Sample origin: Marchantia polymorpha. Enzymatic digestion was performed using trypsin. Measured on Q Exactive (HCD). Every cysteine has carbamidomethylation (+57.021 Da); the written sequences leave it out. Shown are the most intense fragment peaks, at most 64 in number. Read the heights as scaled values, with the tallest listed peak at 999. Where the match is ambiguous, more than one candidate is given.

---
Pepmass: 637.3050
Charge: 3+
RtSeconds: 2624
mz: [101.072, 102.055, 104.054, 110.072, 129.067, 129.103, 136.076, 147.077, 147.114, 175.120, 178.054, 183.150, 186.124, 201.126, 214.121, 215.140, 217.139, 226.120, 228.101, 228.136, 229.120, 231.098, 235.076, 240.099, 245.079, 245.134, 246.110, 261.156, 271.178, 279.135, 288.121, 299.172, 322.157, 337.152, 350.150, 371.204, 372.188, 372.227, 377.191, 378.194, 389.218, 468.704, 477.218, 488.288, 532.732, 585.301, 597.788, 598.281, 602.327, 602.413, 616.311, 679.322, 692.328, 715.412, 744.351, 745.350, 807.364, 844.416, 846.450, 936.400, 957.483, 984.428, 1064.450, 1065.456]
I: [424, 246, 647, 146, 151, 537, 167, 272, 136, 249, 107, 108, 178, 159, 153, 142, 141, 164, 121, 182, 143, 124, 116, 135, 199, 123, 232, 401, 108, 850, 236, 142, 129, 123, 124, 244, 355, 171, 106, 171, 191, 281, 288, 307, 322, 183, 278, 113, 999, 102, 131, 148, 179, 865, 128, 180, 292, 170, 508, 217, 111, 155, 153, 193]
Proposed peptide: M[Oxidation]STKEVDEQMINVQNK
Match probability: 0.65
Lower-ranked matches: M[Oxidation]STKEVDEQMLNVQNK, 0.35
Leucine and isoleucine cannot be told apart here.
What each peak is for the leading candidate: 101.072 -> immonium Q, 102.055 -> immonium E, 104.054 -> immonium M, 129.103 -> y1-H2O, 147.114 -> y1, 186.124 -> internal-NV-CO, 201.126 -> internal-EV-CO, 214.121 -> internal-NV, 217.139 -> internal-MI-CO, 228.136 -> internal-IN, 229.120 -> internal-EV, 235.076 -> b2, 245.079 -> internal-DE, 245.134 -> internal-MI, 261.156 -> y2, 371.204 -> y3-H2O, 372.188 -> y3-NH3, 389.218 -> y3, 468.704 -> b8 2+, 488.288 -> y4, 532.732 -> b9 2+, 585.301 -> y5-NH3, 602.327 -> y5, 692.328 -> b6, 715.412 -> y6, 807.364 -> b7, 846.450 -> y7, 936.400 -> b8, 957.483 -> y8-NH3, 1064.450 -> b9, 1065.456 -> b9 13C